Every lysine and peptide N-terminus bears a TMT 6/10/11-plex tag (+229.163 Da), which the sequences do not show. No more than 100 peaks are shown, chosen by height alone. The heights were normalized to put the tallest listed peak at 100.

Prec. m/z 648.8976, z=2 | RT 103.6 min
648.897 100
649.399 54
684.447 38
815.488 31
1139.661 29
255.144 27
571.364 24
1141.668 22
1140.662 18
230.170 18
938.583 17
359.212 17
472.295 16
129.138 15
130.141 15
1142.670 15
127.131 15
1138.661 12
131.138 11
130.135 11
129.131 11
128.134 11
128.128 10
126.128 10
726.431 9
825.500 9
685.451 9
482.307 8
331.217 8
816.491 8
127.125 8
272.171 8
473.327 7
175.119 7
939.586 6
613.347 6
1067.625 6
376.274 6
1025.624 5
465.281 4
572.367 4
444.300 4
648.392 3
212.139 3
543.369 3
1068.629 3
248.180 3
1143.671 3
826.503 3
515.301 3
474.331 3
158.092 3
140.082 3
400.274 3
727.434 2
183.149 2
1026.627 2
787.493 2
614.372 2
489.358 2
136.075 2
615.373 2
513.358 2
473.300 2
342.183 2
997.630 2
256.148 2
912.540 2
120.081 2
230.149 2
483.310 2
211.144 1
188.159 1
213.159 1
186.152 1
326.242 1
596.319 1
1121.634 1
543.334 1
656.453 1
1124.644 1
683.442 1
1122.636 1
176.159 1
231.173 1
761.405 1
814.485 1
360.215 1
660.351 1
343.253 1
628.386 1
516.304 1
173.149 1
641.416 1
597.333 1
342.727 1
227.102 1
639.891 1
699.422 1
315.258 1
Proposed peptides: {"ELVLMPLPR": "secure, 99%"}
Mods: only the fixed ones
Chemical formula: C57[13C]4H106N13[15N]O14S
Mass error: -2.4 ppm
Backbone bonds with an ion: 8 of 8
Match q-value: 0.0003
Protein: Terribly reduced optic lobes, isoform BD (trol, A0ACD4DAU3)
Position in protein: 3365-3373
Measured neutral mass: 1295.781 Da
Stretches of unproven order: none
Fragment ions:
mz,ion
175.119,y1
272.171,y2
482.307,y4
613.347,y5
726.431,y6
825.500,y7
938.583,y8
359.212,b1
472.295,b2
571.364,b3
684.447,b4
815.488,b5
912.540,b6
1025.624,b7
158.092,y1-17
255.144,y2-17
465.281,y4-17
596.319,y5-17
331.217,a1
444.300,a2
543.369,a3
656.453,a4
787.493,a5
997.630,a7
639.891,parent-18^2+
648.897,parent^2+
183.149,internal PL-28
211.144,internal PL
213.159,internal LV
326.242,internal LVL
342.183,internal LMP
230.170,cleaved tag
126.128,reporter
127.125,reporter
127.131,reporter
128.128,reporter
128.134,reporter
129.131,reporter
129.138,reporter
130.135,reporter
130.141,reporter
131.138,reporter
231.173,cleaved tag iso1
256.148,y2-17 iso1
360.215,b1 iso1
473.300,b2 iso1
483.310,y4 iso1
572.367,b3 iso1
649.399,parent^2+ iso1
685.451,b4 iso1
727.434,y6 iso1
816.491,b5 iso1
826.503,y7 iso1
939.586,y8 iso1
1026.627,b7 iso1

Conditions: The sample originates from Drosophila melanogaster. Experimental condition: run type: fraction series; strain: w1118; material: thorax (skeletal muscle), male; mixed conditions: age 1 week and 8 weeks; fraction: 4. Proteins were proteolysed with trypsin. How were the spectra acquired? On Orbitrap Fusion, using HCD.